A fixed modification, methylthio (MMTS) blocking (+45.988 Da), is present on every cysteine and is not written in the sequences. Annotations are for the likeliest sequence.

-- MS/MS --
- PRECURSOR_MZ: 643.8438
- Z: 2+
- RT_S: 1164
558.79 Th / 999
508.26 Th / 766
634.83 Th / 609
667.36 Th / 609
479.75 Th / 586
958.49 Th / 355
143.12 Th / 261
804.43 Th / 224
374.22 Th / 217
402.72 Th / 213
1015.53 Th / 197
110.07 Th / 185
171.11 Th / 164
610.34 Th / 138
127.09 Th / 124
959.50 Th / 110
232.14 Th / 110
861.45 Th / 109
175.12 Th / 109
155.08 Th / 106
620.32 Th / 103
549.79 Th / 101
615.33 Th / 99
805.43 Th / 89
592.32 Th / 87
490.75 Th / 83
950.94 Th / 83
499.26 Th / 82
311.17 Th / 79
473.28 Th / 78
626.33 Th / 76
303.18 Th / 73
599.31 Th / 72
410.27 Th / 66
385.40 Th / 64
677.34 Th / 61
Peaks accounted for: 558.79 -> y12++ | 508.26 -> y11++ | 634.83 -> parent-H2O++ | 667.36 -> y7 | 479.75 -> y10++ | 958.49 -> y10 | 143.12 -> a2 | 804.43 -> y8 | 374.22 -> y4 | 402.72 -> y8++ | 1015.53 -> y11 | 110.07 -> imm H | 171.11 -> b2 | 610.34 -> y6 | 127.09 -> int GP-CO | 232.14 -> y2 | 861.45 -> y9 | 175.12 -> y1 | 155.08 -> int GP | 620.32 -> b7 | 549.79 -> y12-H2O++ | 615.33 -> y13++ | 592.32 -> a7 | 311.17 -> b4-H2O | 473.28 -> y5 | 303.18 -> y3 | 677.34 -> b8
Candidate: GLTGPGHGHVAAGR - very high
Modified residues: none | Theoretical neutral mass: 1285.6640 Da | Mass error: +7.1 ppm | Explained intensity: 90% | Organism: Rattus norvegicus

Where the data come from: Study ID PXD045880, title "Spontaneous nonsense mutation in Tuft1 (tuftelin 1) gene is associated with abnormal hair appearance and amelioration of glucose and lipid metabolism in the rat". The sample comes from Rattus norvegicus. Experimental condition: strain: BXH6 recombinant inbred; material: liver; genotype: wild type. enzyme=trypsin. Fragmentation by HCD; spectra measured on Orbitrap Exploris 480.